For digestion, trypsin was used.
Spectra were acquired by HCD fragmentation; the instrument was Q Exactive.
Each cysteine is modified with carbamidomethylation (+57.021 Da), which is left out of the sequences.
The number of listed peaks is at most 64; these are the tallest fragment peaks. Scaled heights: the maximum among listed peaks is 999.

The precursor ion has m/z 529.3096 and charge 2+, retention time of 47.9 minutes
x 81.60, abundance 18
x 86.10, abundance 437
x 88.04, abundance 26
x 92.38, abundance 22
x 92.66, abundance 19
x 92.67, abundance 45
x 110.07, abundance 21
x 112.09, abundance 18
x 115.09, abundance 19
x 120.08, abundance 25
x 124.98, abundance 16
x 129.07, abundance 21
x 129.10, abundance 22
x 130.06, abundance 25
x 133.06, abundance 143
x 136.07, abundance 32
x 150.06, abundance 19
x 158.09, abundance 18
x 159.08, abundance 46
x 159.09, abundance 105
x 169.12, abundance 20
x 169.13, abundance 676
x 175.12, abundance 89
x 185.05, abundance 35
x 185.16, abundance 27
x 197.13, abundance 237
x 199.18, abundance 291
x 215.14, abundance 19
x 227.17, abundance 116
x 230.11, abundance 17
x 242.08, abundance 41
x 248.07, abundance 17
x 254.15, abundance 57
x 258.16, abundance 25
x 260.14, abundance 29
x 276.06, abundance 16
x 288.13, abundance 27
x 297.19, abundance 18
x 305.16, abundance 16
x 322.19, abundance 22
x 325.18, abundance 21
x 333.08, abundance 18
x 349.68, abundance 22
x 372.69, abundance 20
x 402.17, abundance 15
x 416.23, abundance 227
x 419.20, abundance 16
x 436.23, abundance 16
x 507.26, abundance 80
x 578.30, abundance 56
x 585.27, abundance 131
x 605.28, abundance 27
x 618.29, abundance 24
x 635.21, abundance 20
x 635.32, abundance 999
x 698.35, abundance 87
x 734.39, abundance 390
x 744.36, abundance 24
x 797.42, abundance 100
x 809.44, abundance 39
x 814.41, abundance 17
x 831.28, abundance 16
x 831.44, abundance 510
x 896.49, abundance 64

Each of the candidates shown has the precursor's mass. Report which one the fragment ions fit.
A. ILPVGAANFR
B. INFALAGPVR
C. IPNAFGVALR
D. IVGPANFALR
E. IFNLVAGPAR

Result: A, ILPVGAANFR. Compare the matched b and y ions: 10 for A, 1 for B, 2 for C, 1 for D and 1 for E.

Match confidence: 99%
Identified fragments: 175.12 (y1), 322.19 (y2), 436.23 (y3), 507.26 (y4), 578.30 (y5), 635.32 (y6), 734.39 (y7), 831.44 (y8), 416.23 (y8^2+), 227.17 (b2), 158.09 (y1-NH3), 305.16 (y2-NH3), 419.20 (y3-NH3), 618.29 (y6-NH3), 199.18 (a2), 129.07 (int GA), 169.13 (int PV-CO), 197.13 (int PV), 254.15 (int PVG), 325.18 (int PVGA), 86.10 (imm(L/I)), 112.09 (imm(R-NH3)), 120.08 (imm(F))